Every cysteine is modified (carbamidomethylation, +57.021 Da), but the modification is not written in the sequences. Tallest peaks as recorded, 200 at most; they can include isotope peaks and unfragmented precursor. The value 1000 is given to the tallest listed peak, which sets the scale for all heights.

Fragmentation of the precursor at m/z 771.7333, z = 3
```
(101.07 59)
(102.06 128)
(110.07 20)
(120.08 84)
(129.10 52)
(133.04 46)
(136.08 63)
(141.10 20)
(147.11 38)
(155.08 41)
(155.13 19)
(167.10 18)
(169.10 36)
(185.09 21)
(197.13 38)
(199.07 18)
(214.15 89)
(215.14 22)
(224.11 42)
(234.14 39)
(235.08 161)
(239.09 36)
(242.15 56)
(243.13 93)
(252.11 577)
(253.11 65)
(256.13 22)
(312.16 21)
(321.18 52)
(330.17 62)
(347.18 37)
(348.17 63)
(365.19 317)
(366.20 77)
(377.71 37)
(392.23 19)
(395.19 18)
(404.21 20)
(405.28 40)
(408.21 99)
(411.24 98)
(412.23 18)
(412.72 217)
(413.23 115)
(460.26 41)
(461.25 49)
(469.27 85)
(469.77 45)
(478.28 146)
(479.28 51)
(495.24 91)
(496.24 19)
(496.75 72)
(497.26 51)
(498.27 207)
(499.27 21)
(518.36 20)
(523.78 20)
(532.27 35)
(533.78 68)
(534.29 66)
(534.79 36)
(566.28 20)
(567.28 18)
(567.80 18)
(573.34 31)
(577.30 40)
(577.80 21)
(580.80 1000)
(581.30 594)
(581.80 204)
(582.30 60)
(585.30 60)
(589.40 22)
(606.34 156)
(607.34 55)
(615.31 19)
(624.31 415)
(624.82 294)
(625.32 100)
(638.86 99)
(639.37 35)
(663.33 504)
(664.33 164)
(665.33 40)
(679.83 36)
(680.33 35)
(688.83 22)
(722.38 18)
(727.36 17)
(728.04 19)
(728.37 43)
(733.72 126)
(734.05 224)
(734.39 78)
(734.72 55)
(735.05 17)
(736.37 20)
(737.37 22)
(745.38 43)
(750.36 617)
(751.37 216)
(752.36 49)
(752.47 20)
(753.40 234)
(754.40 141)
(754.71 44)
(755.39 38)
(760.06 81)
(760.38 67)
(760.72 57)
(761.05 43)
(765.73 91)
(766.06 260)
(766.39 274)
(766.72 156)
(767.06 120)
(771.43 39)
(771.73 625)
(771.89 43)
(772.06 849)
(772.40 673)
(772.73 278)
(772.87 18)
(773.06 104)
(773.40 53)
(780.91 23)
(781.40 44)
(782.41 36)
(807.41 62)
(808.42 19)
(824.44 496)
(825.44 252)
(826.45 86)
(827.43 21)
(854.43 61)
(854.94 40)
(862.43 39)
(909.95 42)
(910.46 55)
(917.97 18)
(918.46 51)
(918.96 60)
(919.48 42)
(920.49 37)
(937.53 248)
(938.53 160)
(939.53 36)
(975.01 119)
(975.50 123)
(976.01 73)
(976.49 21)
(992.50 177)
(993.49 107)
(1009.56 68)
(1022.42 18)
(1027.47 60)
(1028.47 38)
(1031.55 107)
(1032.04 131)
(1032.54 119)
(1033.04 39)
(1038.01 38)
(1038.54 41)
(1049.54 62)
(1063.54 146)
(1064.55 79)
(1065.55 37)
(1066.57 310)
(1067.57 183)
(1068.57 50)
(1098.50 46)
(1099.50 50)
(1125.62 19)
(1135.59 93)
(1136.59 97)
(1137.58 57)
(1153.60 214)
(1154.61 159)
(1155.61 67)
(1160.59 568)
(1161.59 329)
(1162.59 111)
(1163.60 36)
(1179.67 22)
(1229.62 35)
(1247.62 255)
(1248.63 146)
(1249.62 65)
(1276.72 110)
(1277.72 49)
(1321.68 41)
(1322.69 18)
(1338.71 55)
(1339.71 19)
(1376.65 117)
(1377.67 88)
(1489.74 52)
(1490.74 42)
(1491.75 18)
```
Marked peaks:
m/z 992.50: y10+
m/z 496.75: y10++
m/z 1063.54: y11+
m/z 532.27: y11++
m/z 1160.59: y12+
m/z 580.80: y12++
m/z 1247.62: y13+
m/z 624.31: y13++
m/z 1376.65: y14+
m/z 688.83: y14++
m/z 1489.74: y15+
m/z 745.38: y15++
m/z 780.91: y16++
m/z 854.43: y17++
m/z 918.46: y18++
m/z 975.01: y19++
m/z 1031.55: y20++
m/z 733.72: y21+++
m/z 252.11: b2+
m/z 365.19: b3+
m/z 478.28: b4+
m/z 606.34: b5+
m/z 753.40: b6+
m/z 824.44: b7+
m/z 412.72: b7++
m/z 937.53: b8+
m/z 469.27: b8++
m/z 1066.57: b9+
m/z 533.78: b9++
m/z 1153.60: b10+
m/z 577.30: b10++
m/z 1321.68: b12+
m/z 1229.62: y13-H2O+
m/z 615.31: y13-H2O++
m/z 679.83: y14-H2O++
m/z 909.95: y18-NH3++
m/z 235.08: b2-NH3+
m/z 347.18: b3-H2O+
m/z 348.17: b3-NH3+
m/z 461.25: b4-NH3+
m/z 736.37: b6-NH3+
m/z 807.41: b7-NH3+
m/z 404.21: b7-NH3++
m/z 460.26: b8-H2O++
m/z 1049.54: b9-NH3+
m/z 1135.59: b10-H2O+
m/z 1136.59: b10-NH3+
m/z 224.11: a2+
m/z 765.73: precursor-H2O+++
m/z 766.06: precursor-NH3+++
m/z 771.73: precursor+++
m/z 141.10: int(PA-CO)
m/z 169.10: int(PA)
m/z 185.09: int(SP)
m/z 214.15: int(LQ-CO)
m/z 215.14: int(LE-CO)
m/z 242.15: int(LQ)
m/z 243.13: int(LE)
m/z 256.13: int(SPA)
m/z 101.07: imm(Q)
m/z 102.06: imm(E)
m/z 110.07: imm(H)
m/z 120.08: imm(F)
m/z 253.11: b2+ iso1
m/z 366.20: b3+ iso1
m/z 413.23: b7++ iso1
m/z 469.77: b8++ iso1
m/z 479.28: b4+ iso1
m/z 497.26: y10++ iso1
m/z 534.29: b9++ iso1
m/z 534.79: b9++ iso2
m/z 577.80: b10++ iso1
m/z 581.30: y12++ iso1
m/z 581.80: y12++ iso2
m/z 582.30: y12++ iso3
m/z 607.34: b5+ iso1
m/z 624.82: y13++ iso1
m/z 625.32: y13++ iso2
m/z 680.33: y14-H2O++ iso1
m/z 734.05: y21+++ iso1
m/z 734.39: y21+++ iso2
m/z 734.72: y21+++ iso3
m/z 754.40: b6+ iso1
m/z 766.39: precursor-NH3+++ iso1
m/z 766.72: precursor-NH3+++ iso2
m/z 767.06: precursor-NH3+++ iso3
m/z 772.06: precursor+++ iso1
m/z 772.40: precursor+++ iso2
m/z 772.73: precursor+++ iso3
m/z 808.42: b7-NH3+ iso1
m/z 825.44: b7+ iso1
m/z 826.45: b7+ iso2
m/z 854.94: y17++ iso1
m/z 918.96: y18++ iso1
m/z 938.53: b8+ iso1
m/z 939.53: b8+ iso2
m/z 993.49: y10+ iso1
m/z 1067.57: b9+ iso1
m/z 1068.57: b9+ iso2
m/z 1154.61: b10+ iso1
m/z 1155.61: b10+ iso2
m/z 1161.59: y12+ iso1
m/z 1162.59: y12+ iso2
m/z 1163.60: y12+ iso3
m/z 1248.63: y13+ iso1
m/z 1249.62: y13+ iso2
m/z 1322.69: b12+ iso1
m/z 1377.67: y14+ iso1
m/z 1490.74: y15+ iso1
m/z 1491.75: y15+ iso2
Sequence: NHLLQFALESPAKSPASSSSKN
Chance of being right: 0.99
Lower-ranked matches: none close
Chemical formula: C100H161N29O34
Calculated mass: 2312.1761 Da
Error: +0.9 ppm
Backbone bonds with an ion: 12 of 21
Measured neutral mass: 2312.178 Da

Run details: The specimen is from Homo sapiens. Experimental condition: strain: Jurkat; extract: K-GG peptide immunoprecipitation; method: SILAC triple labelling (light/medium/heavy), basic reversed-phase fractionation; fraction: basic reversed-phase fraction 2. Precursors were fragmented using HCD.